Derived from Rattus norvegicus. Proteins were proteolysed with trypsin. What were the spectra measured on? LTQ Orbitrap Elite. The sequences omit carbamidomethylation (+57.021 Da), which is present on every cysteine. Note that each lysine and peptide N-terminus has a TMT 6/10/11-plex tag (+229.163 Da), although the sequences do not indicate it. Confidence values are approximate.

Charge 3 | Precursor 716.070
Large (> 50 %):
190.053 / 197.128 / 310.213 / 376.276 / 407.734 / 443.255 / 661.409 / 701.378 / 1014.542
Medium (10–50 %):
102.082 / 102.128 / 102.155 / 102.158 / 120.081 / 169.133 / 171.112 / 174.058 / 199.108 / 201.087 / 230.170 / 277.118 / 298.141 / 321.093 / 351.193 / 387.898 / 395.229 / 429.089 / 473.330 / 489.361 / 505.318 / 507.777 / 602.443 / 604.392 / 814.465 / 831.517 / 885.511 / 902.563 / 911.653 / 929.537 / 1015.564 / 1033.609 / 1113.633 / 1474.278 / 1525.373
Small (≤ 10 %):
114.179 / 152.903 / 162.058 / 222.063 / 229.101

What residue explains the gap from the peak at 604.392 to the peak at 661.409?
Gap: 57.017 | Match: glycine (G) | Residue mass: 57.021

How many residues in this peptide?
18 residues long.

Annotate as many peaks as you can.
y1 +K 376.276, y2 +E 505.318, y3 +V 604.392, y4 +G 661.409, y6 +GL 831.517, y7 +A 902.563, y8 +M 1033.609, b6 701.378, b7 +L 814.465, b8 +A 885.511, b9 +E 1014.542, y8-H2O 1015.564, cleaved tag 230.170

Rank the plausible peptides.
1) SGAAQGLAEVMAGLGVEK | high

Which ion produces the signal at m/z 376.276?
Peak m/z 376.276 -> y1: the last residue (K), charge 1+.

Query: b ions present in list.
b6, b7, b8 and b9.

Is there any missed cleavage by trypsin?
The peptide contains none.

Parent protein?
Stalled ribosome sensor GCN1 (Gcn1, F1LRI5), residues 1714 to 1731; it is shared, with other genes numbering 2.